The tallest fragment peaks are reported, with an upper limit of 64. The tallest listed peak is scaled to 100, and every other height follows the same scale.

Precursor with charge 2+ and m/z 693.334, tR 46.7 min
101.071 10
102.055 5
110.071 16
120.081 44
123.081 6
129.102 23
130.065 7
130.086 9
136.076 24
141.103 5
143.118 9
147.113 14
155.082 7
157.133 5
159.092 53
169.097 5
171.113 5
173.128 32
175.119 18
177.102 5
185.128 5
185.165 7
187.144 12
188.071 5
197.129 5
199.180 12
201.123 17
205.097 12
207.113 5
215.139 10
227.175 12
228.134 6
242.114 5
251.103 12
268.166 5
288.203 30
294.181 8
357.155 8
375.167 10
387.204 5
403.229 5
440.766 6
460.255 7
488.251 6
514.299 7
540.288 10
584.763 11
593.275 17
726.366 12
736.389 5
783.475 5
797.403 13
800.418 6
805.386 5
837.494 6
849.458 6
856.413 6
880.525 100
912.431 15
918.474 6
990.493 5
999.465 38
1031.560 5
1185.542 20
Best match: SLWSDAWHDLR
ID confidence: high, 99%
Share of listed intensity explained: 38% | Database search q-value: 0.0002 | Precursor neutral mass: 1384.653 Da | Order taken from the database: S1-L2
Assigned peaks: 159.092 imm. W, 999.465 y8+, 173.128 a2+, 288.203 y2+, 1185.542 y9+, 175.119 y1+, 201.123 b2+, 593.275 y9++, 110.071 imm. H, 912.431 y7+, 797.403 y6+, 726.366 y5+, 584.763 y9-NH3++, 540.288 y4+, 387.204 b3+, 403.229 y3+

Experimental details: Proteins were digested with trypsin. Spectra from Orbitrap Exploris 480, fragmentation method HCD.